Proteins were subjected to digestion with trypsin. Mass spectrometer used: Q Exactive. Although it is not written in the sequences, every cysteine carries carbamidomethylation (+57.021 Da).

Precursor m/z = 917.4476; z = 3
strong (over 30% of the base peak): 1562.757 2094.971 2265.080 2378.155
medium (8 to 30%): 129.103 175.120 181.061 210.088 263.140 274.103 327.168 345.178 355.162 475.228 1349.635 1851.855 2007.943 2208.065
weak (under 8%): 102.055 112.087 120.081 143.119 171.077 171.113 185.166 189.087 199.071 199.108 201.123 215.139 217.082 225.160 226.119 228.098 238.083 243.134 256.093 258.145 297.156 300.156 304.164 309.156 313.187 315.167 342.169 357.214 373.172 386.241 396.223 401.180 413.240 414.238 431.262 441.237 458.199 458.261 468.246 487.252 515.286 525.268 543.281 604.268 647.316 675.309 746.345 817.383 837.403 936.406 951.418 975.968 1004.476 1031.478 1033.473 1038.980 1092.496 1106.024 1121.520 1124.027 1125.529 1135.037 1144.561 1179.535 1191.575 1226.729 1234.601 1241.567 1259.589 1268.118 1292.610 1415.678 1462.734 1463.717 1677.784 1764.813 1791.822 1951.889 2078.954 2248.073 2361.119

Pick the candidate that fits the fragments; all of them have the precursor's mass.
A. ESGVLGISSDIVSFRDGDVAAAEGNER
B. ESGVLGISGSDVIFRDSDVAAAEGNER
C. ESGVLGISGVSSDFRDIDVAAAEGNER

The peptide is ESGVLGISGVSSDFRDIDVAAAEGNER (C).

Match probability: 99%
Assignments:
102.06 a1
112.09 R-NH3 immonium
120.08 F immonium
143.12 internal LG-CO
171.11 internal LG
175.12 y1
189.09 a2
199.07 b2-H2O
201.12 internal IS
217.08 b2
256.09 b3-H2O
258.15 internal GIS
274.10 b3
304.16 y2
313.19 internal VAAA
315.17 internal GISG
345.18 a4
355.16 b4-H2O
357.21 internal SGVL
373.17 b4
401.18 y3-NH3
458.20 y4-NH3
468.25 b5-H2O
475.23 y4
515.29 a6
525.27 b6-H2O
543.28 b6
604.27 y5
675.31 y6
746.35 y7
817.38 y8
975.97 y18++
1004.48 y19++
1031.48 y10
1038.98 y20-H2O++
1124.03 y22-H2O++
1144.56 y11
1241.57 y12-H2O
1259.59 y12
1415.68 y13
1562.76 y14
1677.78 y15
1764.81 y16
1851.86 y17
2007.94 y19
2094.97 y20
2208.07 y21
2248.07 y22-NH3
2265.08 y22
2361.12 y23-NH3
2378.16 y23